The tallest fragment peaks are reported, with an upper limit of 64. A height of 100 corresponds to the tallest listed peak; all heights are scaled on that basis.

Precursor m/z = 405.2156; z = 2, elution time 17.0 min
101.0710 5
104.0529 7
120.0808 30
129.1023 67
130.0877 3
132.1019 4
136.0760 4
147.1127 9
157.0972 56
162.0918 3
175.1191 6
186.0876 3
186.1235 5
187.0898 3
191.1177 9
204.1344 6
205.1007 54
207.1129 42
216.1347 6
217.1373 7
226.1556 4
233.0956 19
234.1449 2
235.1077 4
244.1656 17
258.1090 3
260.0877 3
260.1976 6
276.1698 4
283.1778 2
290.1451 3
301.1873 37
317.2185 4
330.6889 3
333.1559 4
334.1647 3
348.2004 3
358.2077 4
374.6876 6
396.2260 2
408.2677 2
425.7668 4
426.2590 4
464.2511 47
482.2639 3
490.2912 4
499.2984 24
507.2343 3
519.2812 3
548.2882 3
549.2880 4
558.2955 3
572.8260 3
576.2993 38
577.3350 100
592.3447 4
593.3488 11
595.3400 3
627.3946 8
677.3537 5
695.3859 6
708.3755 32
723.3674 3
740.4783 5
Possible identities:
  TMIYGPK 99%
PTMs: none; Chemical formula: C37H60N8O10S; Mass error: +1.6 ppm; Backbone bonds with an ion: 6 of 6; Protein: Large ribosomal subunit protein uL23 (rplW, F0REZ4); Species: Cellulophaga lytica; Observed mass: 808.417 Da; Order not fixed by the main ion series: none
Marked peaks:
101.0710 5 none
104.0529 7 immonium M
120.0808 30 none
129.1023 67 y1-H2O
130.0877 3 y1-NH3
132.1019 4 none
136.0760 4 immonium Y
147.1127 9 y1
157.0972 56 none
162.0918 3 none
175.1191 6 none
186.0876 3 none
186.1235 5 none
187.0898 3 none
191.1177 9 none
204.1344 6 none
205.1007 54 a2
207.1129 42 none
216.1347 6 none
217.1373 7 none
226.1556 4 y2-H2O
233.0956 19 b2
234.1449 2 none
235.1077 4 none
244.1656 17 y2
258.1090 3 none
260.0877 3 none
260.1976 6 none
276.1698 4 none
283.1778 2 y3-H2O
290.1451 3 none
301.1873 37 y3
317.2185 4 none
330.6889 3 none
333.1559 4 none
334.1647 3 none
348.2004 3 none
358.2077 4 none
374.6876 6 none
396.2260 2 none
408.2677 2 none
425.7668 4 none
426.2590 4 none
464.2511 47 y4
482.2639 3 none
490.2912 4 none
499.2984 24 none
507.2343 3 none
519.2812 3 none
548.2882 3 none
549.2880 4 none
558.2955 3 none
572.8260 3 none
576.2993 38 none
577.3350 100 y5
592.3447 4 none
593.3488 11 none
595.3400 3 none
627.3946 8 none
677.3537 5 none
695.3859 6 none
708.3755 32 y6
723.3674 3 none
740.4783 5 none
Apparently also in the isolation window: SFGSDLGK [z=2] - y2 at 204.1344, b2 at 235.1077, y3 at 317.2185, y5 at 519.2812, y6 at 576.2993, y7 at 723.3674

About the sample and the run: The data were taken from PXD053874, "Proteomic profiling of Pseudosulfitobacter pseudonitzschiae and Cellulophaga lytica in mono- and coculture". The study's record names Cellulophaga lytica and Pseudosulfitobacter pseudonitzschiae. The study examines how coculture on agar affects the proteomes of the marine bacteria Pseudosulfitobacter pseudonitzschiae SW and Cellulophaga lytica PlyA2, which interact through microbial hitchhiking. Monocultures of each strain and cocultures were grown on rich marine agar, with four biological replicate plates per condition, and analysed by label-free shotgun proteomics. The sample: material: cells from agar colonies; medium: RMAR agar (1.2% agar). The enzyme used for digestion was trypsin. Note that the data were acquired on Orbitrap Exploris 480 with HCD fragmentation.